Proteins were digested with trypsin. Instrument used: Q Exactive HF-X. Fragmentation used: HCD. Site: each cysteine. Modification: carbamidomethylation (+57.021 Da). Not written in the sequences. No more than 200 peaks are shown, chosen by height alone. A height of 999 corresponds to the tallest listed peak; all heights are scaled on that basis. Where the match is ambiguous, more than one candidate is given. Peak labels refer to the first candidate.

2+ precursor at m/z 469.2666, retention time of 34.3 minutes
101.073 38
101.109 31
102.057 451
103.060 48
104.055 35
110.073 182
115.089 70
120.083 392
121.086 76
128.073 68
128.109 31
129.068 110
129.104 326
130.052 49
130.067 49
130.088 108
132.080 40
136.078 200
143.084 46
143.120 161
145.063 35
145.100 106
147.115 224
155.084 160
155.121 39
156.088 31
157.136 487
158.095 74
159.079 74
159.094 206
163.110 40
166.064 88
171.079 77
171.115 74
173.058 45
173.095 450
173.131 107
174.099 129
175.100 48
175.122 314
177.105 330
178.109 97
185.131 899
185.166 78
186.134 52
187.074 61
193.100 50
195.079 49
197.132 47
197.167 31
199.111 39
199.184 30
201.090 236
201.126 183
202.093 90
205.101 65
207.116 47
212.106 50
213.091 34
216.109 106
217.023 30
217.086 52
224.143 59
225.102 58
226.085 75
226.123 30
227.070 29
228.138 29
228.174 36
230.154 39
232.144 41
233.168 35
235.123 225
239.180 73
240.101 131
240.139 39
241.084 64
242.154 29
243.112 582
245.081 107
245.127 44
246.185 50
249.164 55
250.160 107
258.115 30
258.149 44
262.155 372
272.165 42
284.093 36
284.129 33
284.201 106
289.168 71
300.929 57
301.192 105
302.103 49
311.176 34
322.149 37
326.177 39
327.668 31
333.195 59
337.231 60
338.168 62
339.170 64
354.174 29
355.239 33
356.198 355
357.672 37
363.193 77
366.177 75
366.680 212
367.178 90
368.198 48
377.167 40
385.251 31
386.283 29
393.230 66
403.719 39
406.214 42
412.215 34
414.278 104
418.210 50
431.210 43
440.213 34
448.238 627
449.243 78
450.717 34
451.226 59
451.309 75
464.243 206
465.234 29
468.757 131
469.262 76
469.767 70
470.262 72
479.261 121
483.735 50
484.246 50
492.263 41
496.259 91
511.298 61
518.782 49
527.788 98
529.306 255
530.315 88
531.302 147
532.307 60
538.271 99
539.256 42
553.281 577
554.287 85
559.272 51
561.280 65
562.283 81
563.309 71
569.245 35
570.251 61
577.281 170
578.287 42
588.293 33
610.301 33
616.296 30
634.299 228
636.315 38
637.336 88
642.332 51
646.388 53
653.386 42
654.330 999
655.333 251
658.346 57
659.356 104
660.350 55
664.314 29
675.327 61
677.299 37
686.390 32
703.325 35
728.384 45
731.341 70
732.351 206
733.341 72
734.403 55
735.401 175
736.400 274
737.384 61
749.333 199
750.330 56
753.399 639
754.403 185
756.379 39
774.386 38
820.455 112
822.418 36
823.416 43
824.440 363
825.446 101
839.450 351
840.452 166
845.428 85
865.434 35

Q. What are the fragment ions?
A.
175.122  y1
232.144  y2
333.195  y3
496.259  y4
553.281  y5
654.330  y6
327.668  y6^2+
753.399  y7
824.440  y8
185.131  b2
284.201  b3
385.251  b4
158.095  y1-NH3
636.315  y6-H2O
368.198  y7-H2O^2+
403.719  y8-H2O^2+
157.136  a2
469.262  parent^2+
240.139  int(VTG-H2O)
258.149  int(VTG)
272.165  int(AVT)
136.078  imm. Y
186.134  b2 13C
469.767  parent^2+ 13C
554.287  y5 13C
655.333  y6 13C
754.403  y7 13C
825.446  y8 13C

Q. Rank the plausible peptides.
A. IAVTGYTGR
ID confidence: 0.99
Next best: none

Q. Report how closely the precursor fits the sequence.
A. From the calculated m/z, 469.2587, an error of +16.8 ppm follows.

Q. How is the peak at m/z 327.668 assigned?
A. What appears at m/z 327.668 is y6^2+, namely the last 6 residues (TGYTGR), charge 2+.

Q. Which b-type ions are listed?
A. b2, b3 and b4.

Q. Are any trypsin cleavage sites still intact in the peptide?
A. No, none.